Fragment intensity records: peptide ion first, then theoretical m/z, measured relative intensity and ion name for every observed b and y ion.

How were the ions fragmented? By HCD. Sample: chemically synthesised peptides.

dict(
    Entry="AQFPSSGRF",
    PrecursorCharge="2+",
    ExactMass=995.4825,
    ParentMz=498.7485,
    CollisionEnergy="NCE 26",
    productMz=np.array([166.09, 200.10, 325.67, 347.17, 379.21, 399.20, 416.21, 444.22, 463.23, 466.24, 553.27, 650.33, 797.39]),
    RelativeIntensity=np.array([236, 6699, 1273, 1866, 81, 2595, 103, 37, 68, 190, 650, 10000, 6060]),
    annotation=["y1", "b2", "y6++", "b3", "y3", "y7++", "b8++", "b4", "y8++", "y4", "y5", "y6", "y7"]
)

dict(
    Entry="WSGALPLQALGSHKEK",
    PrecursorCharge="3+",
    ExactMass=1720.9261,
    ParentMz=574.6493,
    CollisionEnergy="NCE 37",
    productMz=np.array([147.11, 274.12, 276.16, 402.18, 404.25, 499.27, 515.26, 541.31, 555.82, 604.34, 612.31, 628.34, 660.89, 685.36, 798.45, 869.48, 997.54, 1110.63, 1207.68]),
    RelativeIntensity=np.array([2380, 921, 1757, 610, 2351, 695, 1852, 2251, 793, 9556, 749, 2040, 889, 9170, 6465, 9355, 4080, 2881, 10000]),
    annotation=["y1", "b2", "y2", "b4", "y3", "y9++", "b5", "y4", "y10++", "y11++", "b6", "y5", "y12++", "y6", "y7", "y8", "y9", "y10", "y11"]
)

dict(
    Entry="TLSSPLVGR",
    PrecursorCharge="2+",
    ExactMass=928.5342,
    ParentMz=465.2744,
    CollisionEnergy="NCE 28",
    productMz=np.array([175.12, 215.14, 232.14, 271.18, 302.17, 314.69, 331.21, 358.21, 389.20, 414.75, 444.29, 486.26, 541.35, 628.38, 698.41, 715.41, 828.49]),
    RelativeIntensity=np.array([69, 2362, 204, 676, 310, 111, 148, 15, 49, 35, 169, 11, 2413, 1383, 102, 10000, 132]),
    annotation=["y1", "b2", "y2", "y5++", "b3", "y6++", "y3", "y7++", "b4", "y8++", "y4", "b5", "y5", "y6", "b7", "y7", "y8"]
)

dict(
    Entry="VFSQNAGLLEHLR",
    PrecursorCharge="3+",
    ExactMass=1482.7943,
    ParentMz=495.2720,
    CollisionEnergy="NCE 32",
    productMz=np.array([175.12, 213.13, 247.14, 277.66, 288.20, 334.20, 390.74, 419.25, 425.26, 454.77, 511.79, 554.30, 575.82, 619.34, 667.39, 692.87, 704.34, 780.47, 817.42, 837.49, 908.53, 1022.57, 1150.63, 1237.66]),
    RelativeIntensity=np.array([2137, 493, 3743, 211, 1809, 872, 640, 1399, 4795, 1420, 2563, 6699, 831, 5234, 8369, 1602, 161, 2275, 51, 10000, 4329, 6367, 197, 97]),
    annotation=["y1", "y3++", "b2", "y4++", "y2", "y5++", "y6++", "y7++", "y3", "y8++", "y9++", "y4", "y10++", "y11++", "y5", "y12++", "b7", "y6", "b8", "y7", "y8", "y9", "y10", "y11"]
)